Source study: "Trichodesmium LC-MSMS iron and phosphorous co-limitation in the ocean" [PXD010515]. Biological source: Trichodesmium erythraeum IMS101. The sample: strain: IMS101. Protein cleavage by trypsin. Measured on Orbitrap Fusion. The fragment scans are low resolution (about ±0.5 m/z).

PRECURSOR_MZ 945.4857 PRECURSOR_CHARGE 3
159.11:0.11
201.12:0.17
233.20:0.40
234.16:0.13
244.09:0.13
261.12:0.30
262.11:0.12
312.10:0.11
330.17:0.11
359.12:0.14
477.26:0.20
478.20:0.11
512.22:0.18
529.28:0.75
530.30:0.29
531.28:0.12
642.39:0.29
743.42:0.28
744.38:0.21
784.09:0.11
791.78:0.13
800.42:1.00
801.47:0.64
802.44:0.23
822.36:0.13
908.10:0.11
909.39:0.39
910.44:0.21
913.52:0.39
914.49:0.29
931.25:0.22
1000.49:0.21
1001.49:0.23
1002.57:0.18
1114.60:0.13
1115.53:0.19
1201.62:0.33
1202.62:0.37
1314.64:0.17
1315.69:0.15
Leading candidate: FLTDINEDIDKSEISNSLGTLPIGSR, 99%
Mass error: +0.3 ppm
Matched intensity: 69%
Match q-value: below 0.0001
Species: Trichodesmium erythraeum
Neutral mass: 2833.435 Da
Residues whose order the peaks leave open: F1-L2, T3-D4, I5-E7, D8-E13, P22-G24, S25-R26
What each peak is:
ion	m/z
a2	233.20
y2-H2O	244.09
b2	261.12
y2	262.11
b4	477.26
y5-NH3	512.22
y5	529.28
y5 iso1	530.30
y6	642.39
y7	743.42
y8	800.42
y8 iso1	801.47
b16-H2O^2 or b16-NH3^2	909.39
y9	913.52
y9 iso1	914.49
y10	1000.49
y19^2	1001.49
y11	1114.60
y12	1201.62
y13	1314.64
y13 iso1	1315.69